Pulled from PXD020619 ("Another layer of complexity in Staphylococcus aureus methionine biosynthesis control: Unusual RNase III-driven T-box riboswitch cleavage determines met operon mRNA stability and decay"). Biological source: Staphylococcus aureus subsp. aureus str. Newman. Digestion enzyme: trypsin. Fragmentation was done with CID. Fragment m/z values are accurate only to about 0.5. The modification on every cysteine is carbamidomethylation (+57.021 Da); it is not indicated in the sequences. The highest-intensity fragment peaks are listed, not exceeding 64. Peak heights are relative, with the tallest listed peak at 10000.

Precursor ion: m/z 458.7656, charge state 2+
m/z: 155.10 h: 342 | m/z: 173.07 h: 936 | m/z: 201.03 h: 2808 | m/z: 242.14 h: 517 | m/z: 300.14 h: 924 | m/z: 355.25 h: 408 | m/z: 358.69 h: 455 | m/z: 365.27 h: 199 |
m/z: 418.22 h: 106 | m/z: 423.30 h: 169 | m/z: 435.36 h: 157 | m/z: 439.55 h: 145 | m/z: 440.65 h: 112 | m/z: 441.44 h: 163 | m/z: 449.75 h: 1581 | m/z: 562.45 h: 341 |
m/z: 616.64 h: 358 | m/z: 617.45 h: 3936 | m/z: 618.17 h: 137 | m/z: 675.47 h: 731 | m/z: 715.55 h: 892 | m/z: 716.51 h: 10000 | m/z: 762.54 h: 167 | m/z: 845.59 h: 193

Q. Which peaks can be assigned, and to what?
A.
155.10,y1 +K(+8)
242.14,y2 +S
355.25,y3 +L
617.45,y5 +YV
716.51,y6 +V
358.69,y6^2
201.03,b2 +AE
300.14,b3 +V
562.45,b5 +YV
675.47,b6 +L
762.54,b7 +S
173.07,a2
449.75,p-H2O^2

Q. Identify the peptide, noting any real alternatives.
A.
* AEVYVLSK(+8) (very strong)

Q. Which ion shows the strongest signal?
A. Ion: y6. m/z: 716.51. Corresponds to the last 6 residues (VYVLSK), charge 1+.